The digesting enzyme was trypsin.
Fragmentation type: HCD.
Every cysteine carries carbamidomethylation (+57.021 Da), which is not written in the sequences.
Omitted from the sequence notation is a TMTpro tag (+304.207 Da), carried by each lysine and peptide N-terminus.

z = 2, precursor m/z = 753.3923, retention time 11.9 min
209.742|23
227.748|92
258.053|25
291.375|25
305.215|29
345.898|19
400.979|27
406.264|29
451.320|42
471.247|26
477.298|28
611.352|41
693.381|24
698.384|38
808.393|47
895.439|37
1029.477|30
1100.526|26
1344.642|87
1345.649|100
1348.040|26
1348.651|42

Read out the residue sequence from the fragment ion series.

Precursor (2+) at m/z 753.3923: neutral mass 1504.770 Da.

y-ion series, C-terminus onward, starting at 19.018 (water plus a proton):
y1 451.320: +432.302 = K(+304.21)
y2 611.352: +160.032 = C(+57.02)
y3 698.384: +87.032 = S
y 1029.477: +331.093 = an unresolved gap
y 1100.526: +71.049 = A
From the last y ion up to MH+: 405.25 = T with the terminal +304.21

b-ion ladder, read starting at the N-terminus, from a single proton (1.007):
b1 406.264: +405.257 = T with the terminal +304.21
b2 477.298: +71.034 = A
b4 693.381: +216.083 = possibly D + T, or E + S
b5 808.393: +115.012 = D
b6 895.439: +87.046 = S
Gap between the last b ion and the whole peptide (MH+, less water): 592.33 = possibly C(+57.02) + K(+304.21)

That gives TA{216.083}DSCK; these steps do not settle the rest.

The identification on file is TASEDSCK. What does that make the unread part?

- SE: calculated 216.075, observed 216.083
Its calculated mass is 1504.769 Da, and the precursor gives 1504.770.

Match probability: 0.99
Assignments: 305.215 intact tag, 406.264 b1, 451.320 y1, 477.298 b2, 611.352 y2, 693.381 b4, 698.384 y3, 808.393 b5, 895.439 b6, 1029.477 y6, 1100.526 y7